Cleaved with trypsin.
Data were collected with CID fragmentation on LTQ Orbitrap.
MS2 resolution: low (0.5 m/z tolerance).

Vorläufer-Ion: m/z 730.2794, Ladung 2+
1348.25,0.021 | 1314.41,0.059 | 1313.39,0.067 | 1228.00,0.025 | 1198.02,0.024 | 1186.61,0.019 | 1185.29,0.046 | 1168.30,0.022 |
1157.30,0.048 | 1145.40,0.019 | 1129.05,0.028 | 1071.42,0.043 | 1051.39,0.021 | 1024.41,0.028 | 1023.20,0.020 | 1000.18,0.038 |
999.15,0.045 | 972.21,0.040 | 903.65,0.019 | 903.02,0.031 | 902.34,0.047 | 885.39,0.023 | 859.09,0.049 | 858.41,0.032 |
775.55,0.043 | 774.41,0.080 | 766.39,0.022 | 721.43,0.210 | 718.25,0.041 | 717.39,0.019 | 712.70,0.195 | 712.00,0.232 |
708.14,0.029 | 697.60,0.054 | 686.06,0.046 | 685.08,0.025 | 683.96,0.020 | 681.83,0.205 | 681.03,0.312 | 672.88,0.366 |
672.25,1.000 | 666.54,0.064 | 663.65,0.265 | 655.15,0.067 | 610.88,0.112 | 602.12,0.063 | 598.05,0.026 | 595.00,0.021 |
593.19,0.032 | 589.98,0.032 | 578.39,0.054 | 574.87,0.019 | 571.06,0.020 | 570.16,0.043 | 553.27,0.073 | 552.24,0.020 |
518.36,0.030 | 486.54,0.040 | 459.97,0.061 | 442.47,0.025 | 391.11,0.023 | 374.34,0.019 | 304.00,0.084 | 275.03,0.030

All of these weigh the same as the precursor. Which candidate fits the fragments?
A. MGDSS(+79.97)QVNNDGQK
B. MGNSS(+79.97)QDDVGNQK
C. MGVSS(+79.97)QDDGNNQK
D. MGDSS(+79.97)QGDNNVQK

D (MGDSS(+79.97)QGDNNVQK). The b and y ion matches total 9 for A, 8 for B, 5 for C and 14 for D.

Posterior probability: 90%
Next best: MGDS(+79.97)SQGDNNVQK (5%)
Fragment assignments, assuming the first: 275.03 (y2+); 304.00 (b3+); 391.11 (b4+); 459.97 (b5-H3PO4+); 602.12 (y5+); 681.03 (precursor-H3PO4++); 686.06 (b6+); 721.43 (precursor-H2O++); 774.41 (y7+); 775.55 (y7+ isotope); 885.39 (y8-NH3+); 902.34 (y8+); 972.21 (b9+); 1051.39 (y9-H2O+); 1157.30 (a11+); 1168.30 (b11-NH3+); 1185.29 (b11+); 1313.39 (b12+); 1314.41 (b12+ isotope)